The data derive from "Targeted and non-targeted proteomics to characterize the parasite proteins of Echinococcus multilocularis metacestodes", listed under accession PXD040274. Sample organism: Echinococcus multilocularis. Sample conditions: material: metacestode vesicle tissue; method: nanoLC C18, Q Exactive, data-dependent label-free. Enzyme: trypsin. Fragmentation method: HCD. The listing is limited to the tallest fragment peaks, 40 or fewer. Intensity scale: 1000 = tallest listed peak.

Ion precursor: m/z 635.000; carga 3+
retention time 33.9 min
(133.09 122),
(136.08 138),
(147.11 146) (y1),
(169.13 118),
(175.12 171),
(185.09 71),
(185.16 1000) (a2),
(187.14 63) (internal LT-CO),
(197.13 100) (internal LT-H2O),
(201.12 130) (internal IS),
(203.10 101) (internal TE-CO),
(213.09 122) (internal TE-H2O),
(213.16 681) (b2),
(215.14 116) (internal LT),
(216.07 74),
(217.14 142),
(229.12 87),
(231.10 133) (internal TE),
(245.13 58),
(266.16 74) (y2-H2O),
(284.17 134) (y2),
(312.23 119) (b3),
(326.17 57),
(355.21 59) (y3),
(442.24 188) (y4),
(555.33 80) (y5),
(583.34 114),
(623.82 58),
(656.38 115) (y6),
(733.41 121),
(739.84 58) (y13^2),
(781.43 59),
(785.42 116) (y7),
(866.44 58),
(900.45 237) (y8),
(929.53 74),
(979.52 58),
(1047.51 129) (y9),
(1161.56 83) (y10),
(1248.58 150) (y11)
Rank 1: VIVLTESNFDETISAHK - firm, 99%
Elemental formula: C84H135N21O29 | Explained intensity: 72% | Bond coverage: 14 of 16 | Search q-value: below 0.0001 | Species: Echinococcus multilocularis | Precursor neutral mass: 1901.978 Da